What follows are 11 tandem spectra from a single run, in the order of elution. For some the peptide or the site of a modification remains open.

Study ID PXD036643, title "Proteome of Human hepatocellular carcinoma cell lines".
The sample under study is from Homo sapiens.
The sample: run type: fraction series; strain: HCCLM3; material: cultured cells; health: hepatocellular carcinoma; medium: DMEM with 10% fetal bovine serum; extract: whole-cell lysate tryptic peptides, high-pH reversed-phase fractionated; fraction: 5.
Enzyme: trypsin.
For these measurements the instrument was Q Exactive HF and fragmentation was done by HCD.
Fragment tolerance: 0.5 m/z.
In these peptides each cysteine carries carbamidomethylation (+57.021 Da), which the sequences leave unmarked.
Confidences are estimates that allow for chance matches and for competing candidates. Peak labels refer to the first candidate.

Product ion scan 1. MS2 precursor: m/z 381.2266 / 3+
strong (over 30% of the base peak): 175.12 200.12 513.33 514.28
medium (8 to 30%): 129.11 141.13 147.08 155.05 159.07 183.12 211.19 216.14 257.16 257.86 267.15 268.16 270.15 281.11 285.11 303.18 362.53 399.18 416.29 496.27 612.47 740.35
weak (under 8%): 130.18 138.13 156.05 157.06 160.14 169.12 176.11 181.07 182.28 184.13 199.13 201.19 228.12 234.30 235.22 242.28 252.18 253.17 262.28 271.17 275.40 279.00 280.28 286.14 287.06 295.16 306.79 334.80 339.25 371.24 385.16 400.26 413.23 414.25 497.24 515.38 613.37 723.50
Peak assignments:
* 175.12 = y1 +R
* 303.18 = y2 +K
* 416.29 = y3 +L
* 513.33 = y4 +P
* 612.47 = y5 +V
* 740.35 = y6 +Q
* 414.25 = y7^2+ +S
* 228.12 = b2 +NL
* 157.06 = y1-18
* 285.11 = y2-18
* 399.18 = y3-17
* 496.27 = y4-17
* 211.19 = b2-17
* 385.16 = b4-17
* 200.12 = a2
* 497.24 = y4-17 isotope
* 613.37 = y5 isotope
Peptide: NLSSQVPLKR
Assignment confidence: 99%

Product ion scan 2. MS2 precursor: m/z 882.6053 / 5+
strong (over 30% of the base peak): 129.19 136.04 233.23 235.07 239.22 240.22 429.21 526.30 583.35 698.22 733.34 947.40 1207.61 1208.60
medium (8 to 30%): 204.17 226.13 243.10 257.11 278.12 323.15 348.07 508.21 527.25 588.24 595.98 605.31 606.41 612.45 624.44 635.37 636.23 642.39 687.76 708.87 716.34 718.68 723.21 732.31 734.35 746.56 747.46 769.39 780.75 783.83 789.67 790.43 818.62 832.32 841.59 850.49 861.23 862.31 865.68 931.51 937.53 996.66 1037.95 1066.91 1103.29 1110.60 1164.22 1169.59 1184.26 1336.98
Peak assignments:
* 204.17 = y2 +GK
* 429.21 = y4 +PQ
* 526.30 = y5 +P
* 583.35 = y6 +G
* 947.40 = y9 +SNY
* 1110.60 = y10 +Y
* 1207.61 = y11 +P
* 850.49 = y15^2+
* 257.11 = b2 +KQ
* 129.19 = b2^2+
* 605.31 = b6
* 733.34 = b7 +Q
* 789.67 = b22^3+
* 508.21 = y5-18
* 1169.59 = y21-18^2+
* 239.22 = b2-18
* 588.24 = b6-17
* 716.34 = b7-17
* 136.04 = imm(Y)
* 527.25 = y5 isotope
Peptide: KQPHGGQQKPSYGSGYQSHQGQQQSYNQSPYSNYGPPQGK with an M+1 precursor
Assignment confidence: 55%
Competing matches: KQPHGGQQKPSYGSGYQSHQGQQQSYN[Deamidated]QSPYSNYGPPQGK, probability 5%; KQPHGGQQKPSYGSGYQSHQ[Deamidated]GQQQSYNQSPYSNYGPPQGK, probability 5%; KQPHGGQQKPSYGSGYQ[Deamidated]SHQGQQQSYNQSPYSNYGPPQGK, probability 5%; something else, probability 30%

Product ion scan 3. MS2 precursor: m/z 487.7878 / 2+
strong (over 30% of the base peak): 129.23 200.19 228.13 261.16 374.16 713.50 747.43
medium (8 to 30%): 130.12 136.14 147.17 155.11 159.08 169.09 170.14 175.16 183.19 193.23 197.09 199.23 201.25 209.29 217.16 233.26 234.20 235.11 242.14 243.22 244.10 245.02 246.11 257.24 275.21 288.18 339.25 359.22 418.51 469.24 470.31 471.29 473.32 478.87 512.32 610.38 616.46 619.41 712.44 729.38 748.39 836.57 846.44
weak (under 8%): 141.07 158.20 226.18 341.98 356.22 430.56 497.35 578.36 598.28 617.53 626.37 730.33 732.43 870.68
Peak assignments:
* 147.17 = y1 +K
* 246.11 = y2 +V
* 359.22 = y3 +I
* 619.41 = y5 +ME
* 732.43 = y6 +L
* 846.44 = y7 +N
* 356.22 = b3 +KNL
* 729.38 = b6 +MEI
* 228.13 = y2-18
* 226.18 = b2-17
* 339.25 = b3-17
* 469.24 = b4-18
* 598.28 = b5-18
* 478.87 = prec-18^2+
Peptide: KNLMEIVK
Assignment confidence: 90%

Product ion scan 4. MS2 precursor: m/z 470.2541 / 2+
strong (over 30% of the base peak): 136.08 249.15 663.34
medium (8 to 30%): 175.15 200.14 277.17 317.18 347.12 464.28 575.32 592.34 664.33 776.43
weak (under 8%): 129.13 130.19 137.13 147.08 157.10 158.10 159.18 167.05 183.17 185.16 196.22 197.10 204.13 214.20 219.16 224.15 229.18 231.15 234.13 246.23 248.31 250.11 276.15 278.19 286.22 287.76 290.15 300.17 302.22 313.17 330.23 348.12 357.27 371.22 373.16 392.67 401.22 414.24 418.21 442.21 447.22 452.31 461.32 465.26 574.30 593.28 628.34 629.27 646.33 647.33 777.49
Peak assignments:
* 175.15 = y1 +R
* 246.23 = y2 +A
* 317.18 = y3 +A
* 464.28 = y4 +F
* 592.34 = y5 +Q
* 663.34 = y6 +A
* 776.43 = y7 +L
* 277.17 = b2 +YL
* 157.10 = y1-18
* 229.18 = y2-17
* 300.17 = y3-17
* 447.22 = y4-17
* 574.30 = y5-18
* 575.32 = y5-17
* 646.33 = y6-17
* 330.23 = b3-18
* 249.15 = a2
* 465.26 = y4 isotope
* 593.28 = y5 isotope
* 664.33 = y6 isotope
* 777.49 = y7 isotope
Peptide: YLAQFAAR
Assignment confidence: 99%

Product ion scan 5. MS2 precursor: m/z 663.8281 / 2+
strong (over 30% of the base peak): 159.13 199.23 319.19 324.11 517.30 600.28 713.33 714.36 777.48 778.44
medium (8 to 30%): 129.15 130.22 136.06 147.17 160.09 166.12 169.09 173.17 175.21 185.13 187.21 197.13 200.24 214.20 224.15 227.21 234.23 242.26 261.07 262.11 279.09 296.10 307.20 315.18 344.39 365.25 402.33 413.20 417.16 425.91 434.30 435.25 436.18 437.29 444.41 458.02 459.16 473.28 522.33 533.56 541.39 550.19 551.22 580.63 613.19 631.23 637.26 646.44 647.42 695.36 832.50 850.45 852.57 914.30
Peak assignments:
* 147.17 = y1 +K
* 262.11 = y2 +D
* 319.19 = y3 +G
* 434.30 = y4 +N[Deamidated]
* 777.48 = y7 +PVM[Oxidation]
* 914.30 = y8 +H
* 227.21 = b2 +LL
* 413.20 = b3 +W
* 647.42 = b5 +HP
* 129.15 = y1-18
* 417.16 = y4-17
* 199.23 = a2
* 522.33 = a4
* 159.13 = imm(W)
Peptide: LLWHPVM[Oxidation]N[Deamidated]GDK
Assignment confidence: 99%

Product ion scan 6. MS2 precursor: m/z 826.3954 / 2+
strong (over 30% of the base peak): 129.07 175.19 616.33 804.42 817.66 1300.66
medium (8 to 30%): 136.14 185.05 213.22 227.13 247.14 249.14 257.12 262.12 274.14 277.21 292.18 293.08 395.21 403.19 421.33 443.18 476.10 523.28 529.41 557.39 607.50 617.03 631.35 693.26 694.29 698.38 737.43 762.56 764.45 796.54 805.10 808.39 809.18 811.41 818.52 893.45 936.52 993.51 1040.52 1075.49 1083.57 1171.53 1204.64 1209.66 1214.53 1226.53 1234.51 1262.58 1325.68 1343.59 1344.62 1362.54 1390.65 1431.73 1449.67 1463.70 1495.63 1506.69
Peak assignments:
* 175.19 = y1 +R
* 262.12 = y2 +S
* 631.35 = y5 +LQQ
* 1209.66 = y10
* 762.56 = y12^2+ +YE[Cation:Na]
* 292.18 = b2 +KY
* 443.18 = b3 +E[Cation:Na]
* 1262.58 = b10
* 1390.65 = b11 +Q
* 1343.59 = y11-17
* 1506.69 = y12-17
* 274.14 = b2-18
* 557.39 = b4-17
* 693.26 = a5
* 817.66 = prec-18^2+
* 136.14 = imm(Y)
* 1344.62 = y11-17 isotope
Peptide: KYEMFAQTLQQSR + a sodium ion in place of a proton (+21.982 Da) (site open)
Assignment confidence: 90%

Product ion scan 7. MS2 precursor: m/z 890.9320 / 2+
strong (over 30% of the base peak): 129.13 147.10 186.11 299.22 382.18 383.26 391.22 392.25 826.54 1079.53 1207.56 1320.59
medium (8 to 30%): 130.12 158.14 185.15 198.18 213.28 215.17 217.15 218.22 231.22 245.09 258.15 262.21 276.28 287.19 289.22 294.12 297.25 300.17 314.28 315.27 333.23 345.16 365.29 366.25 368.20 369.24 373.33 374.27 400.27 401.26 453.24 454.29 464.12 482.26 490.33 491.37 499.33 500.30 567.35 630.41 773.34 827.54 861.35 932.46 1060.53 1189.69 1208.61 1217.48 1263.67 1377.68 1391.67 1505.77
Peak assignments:
* 147.10 = y1 +K
* 289.22 = y3 +AA
* 861.35 = y8
* 1060.53 = y10 +AQ
* 1207.56 = y11 +F
* 1320.59 = y12 +L
* 1391.67 = y13 +A
* 1505.77 = y14 +N
* 276.28 = b2 +KF
* 129.13 = y1-18
* 258.15 = b2-18
* 373.33 = b3-17
* 1208.61 = y11 isotope
Peptide: KFNALFAQGNYSEAAK with a sodium ion in place of a proton (+21.982 Da) (unlocalised)
Assignment confidence: 90%

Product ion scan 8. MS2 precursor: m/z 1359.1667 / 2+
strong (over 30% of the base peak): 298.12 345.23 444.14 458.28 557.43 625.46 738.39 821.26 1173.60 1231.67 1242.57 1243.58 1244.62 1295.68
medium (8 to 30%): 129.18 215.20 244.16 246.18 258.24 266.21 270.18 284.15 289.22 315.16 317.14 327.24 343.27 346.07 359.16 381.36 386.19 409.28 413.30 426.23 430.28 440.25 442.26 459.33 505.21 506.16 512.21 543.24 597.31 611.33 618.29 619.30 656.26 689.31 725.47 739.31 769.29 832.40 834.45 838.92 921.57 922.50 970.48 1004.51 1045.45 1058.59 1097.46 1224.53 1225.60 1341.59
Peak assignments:
* 505.21 = y4
* 618.29 = y5 +L
* 834.45 = y7 +SE
* 921.57 = y8 +S
* 1058.59 = y9 +H
* 1242.57 = y11 +PS
* 215.20 = b2 +IT
* 359.16 = b4 +SG
* 458.28 = b5 +V
* 557.43 = b6 +V
* 656.26 = b7 +V
* 129.18 = y1-18
* 258.24 = y2-17
* 386.19 = y3-18
* 1224.53 = y11-18
* 284.15 = b3-18
* 440.25 = b5-18
* 430.28 = a5
* 1225.60 = y11-18 isotope
Peptide: ITSGVVVCQCGLSIPSHSSELTEQK with an M+1 precursor
Assignment confidence: 90%

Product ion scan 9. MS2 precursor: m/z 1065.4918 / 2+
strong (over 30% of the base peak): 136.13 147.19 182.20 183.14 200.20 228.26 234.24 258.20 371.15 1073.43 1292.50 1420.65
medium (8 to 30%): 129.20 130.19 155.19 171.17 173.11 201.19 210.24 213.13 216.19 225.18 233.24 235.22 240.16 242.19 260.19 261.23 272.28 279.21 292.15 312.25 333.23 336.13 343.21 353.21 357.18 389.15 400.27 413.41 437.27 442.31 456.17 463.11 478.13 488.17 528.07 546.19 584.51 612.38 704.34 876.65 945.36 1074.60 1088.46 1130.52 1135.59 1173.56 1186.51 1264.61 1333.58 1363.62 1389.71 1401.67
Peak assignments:
* 147.19 = y1 +K
* 234.24 = y2 +S
* 333.23 = y3 +V
* 1073.43 = y10
* 1186.51 = y11 +I
* 1333.58 = y12 +F
* 1420.65 = y13 +S
* 228.26 = b2 +QV
* 129.20 = y1-18
* 216.19 = y2-18
* 210.24 = b2-18
* 488.17 = b4-18
* 546.19 = b5-17
* 200.20 = a2
* 478.13 = a4
* 136.13 = imm(Y)
* 1074.60 = y10 isotope
Peptide: QVYDGFSFIGNTGPYEVSK with a sodium ion in place of a proton (+21.982 Da) (unlocalised)
Assignment confidence: 40%
Competing matches: something else, probability 60%

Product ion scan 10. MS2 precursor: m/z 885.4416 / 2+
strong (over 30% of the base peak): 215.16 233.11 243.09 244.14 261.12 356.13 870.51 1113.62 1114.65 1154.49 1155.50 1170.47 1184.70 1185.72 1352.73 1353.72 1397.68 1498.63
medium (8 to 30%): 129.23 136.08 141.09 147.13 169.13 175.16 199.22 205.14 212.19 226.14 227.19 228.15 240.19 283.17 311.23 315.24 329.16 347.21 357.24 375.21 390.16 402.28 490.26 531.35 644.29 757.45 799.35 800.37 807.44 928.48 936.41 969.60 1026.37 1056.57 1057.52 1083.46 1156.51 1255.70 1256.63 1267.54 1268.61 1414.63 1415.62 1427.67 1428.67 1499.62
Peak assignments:
* 147.13 = y1 +K
* 244.14 = y2 +P
* 315.24 = y3 +A
* 928.48 = y8
* 1057.52 = y9 +E
* 1154.49 = y10 +P
* 1267.54 = y11 +L
* 1414.63 = y12 +F
* 243.09 = b2 +LE
* 356.13 = b3 +L
* 226.14 = y2-18
* 227.19 = y2-17
* 215.16 = a2
* 1427.67 = a12
* 136.08 = imm(Y)
* 357.24 = b3 isotope
* 1155.50 = y10 isotope
* 1268.61 = y11 isotope
* 1415.62 = y12 isotope
Peptide: LELFLPEEYPMAAPK, carrying a sodium ion in place of a proton (+21.982 Da) at an undetermined site
Assignment confidence: 90%

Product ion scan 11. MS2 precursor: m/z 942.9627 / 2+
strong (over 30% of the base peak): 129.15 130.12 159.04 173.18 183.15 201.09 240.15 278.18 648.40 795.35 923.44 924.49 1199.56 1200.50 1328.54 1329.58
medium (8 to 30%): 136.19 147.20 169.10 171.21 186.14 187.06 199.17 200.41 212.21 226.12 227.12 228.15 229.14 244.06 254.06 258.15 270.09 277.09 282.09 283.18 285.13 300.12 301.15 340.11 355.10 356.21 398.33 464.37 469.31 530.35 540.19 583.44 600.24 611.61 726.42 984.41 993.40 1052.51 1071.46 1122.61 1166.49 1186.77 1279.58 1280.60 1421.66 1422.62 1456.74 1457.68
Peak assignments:
* 147.20 = y1 +K
* 278.18 = y2 +M
* 464.37 = y3 +W
* 1052.51 = y8
* 1199.56 = y9 +F
* 600.24 = y9^2+
* 1328.54 = y10 +E
* 1456.74 = y11 +K
* 201.09 = b2 +EA
* 300.12 = b3 +V
* 984.41 = b8
* 1421.66 = b12
* 129.15 = y1-18
* 183.15 = b2-18
* 282.09 = b3-18
* 540.19 = b5-17
* 173.18 = a2
* 159.04 = imm(W)
* 1329.58 = y10 isotope
* 1422.62 = b12 isotope
* 1457.68 = y11 isotope
Peptide: EAVEKEFEPLLNWMK plus a sodium ion in place of a proton (+21.982 Da), site not determined
Assignment confidence: 90%